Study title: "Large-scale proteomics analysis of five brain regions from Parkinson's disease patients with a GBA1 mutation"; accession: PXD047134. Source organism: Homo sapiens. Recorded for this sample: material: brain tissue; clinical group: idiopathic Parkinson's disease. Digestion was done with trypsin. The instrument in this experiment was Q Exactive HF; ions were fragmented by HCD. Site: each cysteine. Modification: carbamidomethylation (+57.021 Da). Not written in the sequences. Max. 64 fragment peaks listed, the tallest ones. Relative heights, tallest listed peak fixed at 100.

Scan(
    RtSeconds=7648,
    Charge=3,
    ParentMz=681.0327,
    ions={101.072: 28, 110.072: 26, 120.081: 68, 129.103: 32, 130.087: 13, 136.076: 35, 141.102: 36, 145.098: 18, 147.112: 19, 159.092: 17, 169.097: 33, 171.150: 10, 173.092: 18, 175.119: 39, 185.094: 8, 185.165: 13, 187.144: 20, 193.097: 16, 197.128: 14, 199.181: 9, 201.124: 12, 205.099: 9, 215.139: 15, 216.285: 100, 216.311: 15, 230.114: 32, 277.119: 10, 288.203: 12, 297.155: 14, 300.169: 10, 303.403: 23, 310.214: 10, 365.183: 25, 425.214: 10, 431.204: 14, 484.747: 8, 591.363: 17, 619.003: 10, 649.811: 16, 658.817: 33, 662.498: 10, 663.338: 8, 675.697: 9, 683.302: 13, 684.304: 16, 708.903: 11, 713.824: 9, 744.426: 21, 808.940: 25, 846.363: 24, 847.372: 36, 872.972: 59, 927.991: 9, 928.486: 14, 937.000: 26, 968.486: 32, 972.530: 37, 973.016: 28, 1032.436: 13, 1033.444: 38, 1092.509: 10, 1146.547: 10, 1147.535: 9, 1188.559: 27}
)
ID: PAQGAEASVSALRPDLGFVR
Conf.: probable
Modified residues: none | Chemical formula: C89H145N27O28 | Calculated mass: 2040.0752 Da | Mass error: +0.5 ppm | Share of listed intensity explained: 33% | Source protein: Plasmolipin (PLLP, Q9Y342) | Organism: Homo sapiens | Observed mass: 2040.076 Da | Peptide ends: one end was not made by the enzyme | Order not shown by the fragments: G4-A5, S8-D15, L16-V19
Marked peaks: Q immonium = 101.072 | F immonium = 120.081 | a2 = 141.102 | b2 = 169.097 | y1 = 175.119 | b3 = 297.155 | b5 = 425.214 | y5 = 591.363 | y13²⁺ = 708.903 | y14²⁺ = 744.426 | y15²⁺ = 808.940 | y17²⁺ = 872.972 | y18-H2O²⁺ = 927.991 | y18-NH3²⁺ = 928.486 | y18²⁺ = 937.000 | y19²⁺ = 972.530